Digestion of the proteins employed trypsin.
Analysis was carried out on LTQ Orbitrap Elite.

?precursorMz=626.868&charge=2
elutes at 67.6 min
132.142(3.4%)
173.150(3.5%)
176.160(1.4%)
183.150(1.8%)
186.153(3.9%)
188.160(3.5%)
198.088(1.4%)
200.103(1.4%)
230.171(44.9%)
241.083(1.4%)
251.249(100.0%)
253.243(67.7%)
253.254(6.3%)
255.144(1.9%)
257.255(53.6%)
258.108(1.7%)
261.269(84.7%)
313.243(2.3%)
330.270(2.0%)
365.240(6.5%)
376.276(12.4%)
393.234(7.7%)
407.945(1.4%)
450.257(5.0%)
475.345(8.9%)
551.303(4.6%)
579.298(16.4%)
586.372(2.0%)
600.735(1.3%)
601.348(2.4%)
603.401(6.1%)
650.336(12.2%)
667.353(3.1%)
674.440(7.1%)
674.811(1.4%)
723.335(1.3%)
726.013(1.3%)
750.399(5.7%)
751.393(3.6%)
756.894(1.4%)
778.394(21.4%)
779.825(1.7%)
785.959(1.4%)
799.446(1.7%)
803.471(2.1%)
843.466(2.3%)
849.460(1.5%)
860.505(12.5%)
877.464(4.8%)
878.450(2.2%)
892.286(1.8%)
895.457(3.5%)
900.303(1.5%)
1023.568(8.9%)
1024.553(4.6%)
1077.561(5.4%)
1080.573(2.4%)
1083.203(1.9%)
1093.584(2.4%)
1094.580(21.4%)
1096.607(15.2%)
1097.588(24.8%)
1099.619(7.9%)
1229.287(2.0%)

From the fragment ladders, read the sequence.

The precursor, m/z 626.868 with charge state 2+, has neutral mass 1251.721 Da.

y ions: C-terminus first, starting mass water plus a proton (19.018):
y1 376.276: +357.258 = K(+229.16)
y2 475.345: +99.069 = V
y3 603.401: +128.056 = Q
y4 674.440: +71.039 = A
y? 860.505: +186.065 = a gap (could be W, or A + D, or E + G, in either order)
What is left from the last y ion to MH+: 392.22 = Y with the terminal +229.16

The b ladder begins at 1.007 (a proton) and is read from the N-terminus:
b1 393.234: +392.227 = Y with the terminal +229.16
b2 450.257: +57.023 = G
b3 579.298: +129.041 = E
b4 650.336: +71.038 = A
b5 778.394: +128.058 = Q
b6 877.464: +99.070 = V
What remains between the final b ion and the whole peptide (MH+, less water)? 357.25 = K(+229.16)

The matching sequence is (+229.16)-YGEAQVK(+229.16), which has a calculated mass of 1251.723 Da.

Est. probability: 99%
Peaks accounted for: 230.171 [tag ion]; 778.394 [b5]; 579.298 [b3]; 860.505 [y6]; 376.276 [y1]; 650.336 [b4]; 475.345 [y2]; 393.234 [b1]; 674.440 [y4]; 365.240 [a1]; 603.401 [y3]; 750.399 [a5]; 450.257 [b2]; 877.464 [b6]; 551.303 [a3]; 586.372 [y3-NH3]; 258.108 [int GEA]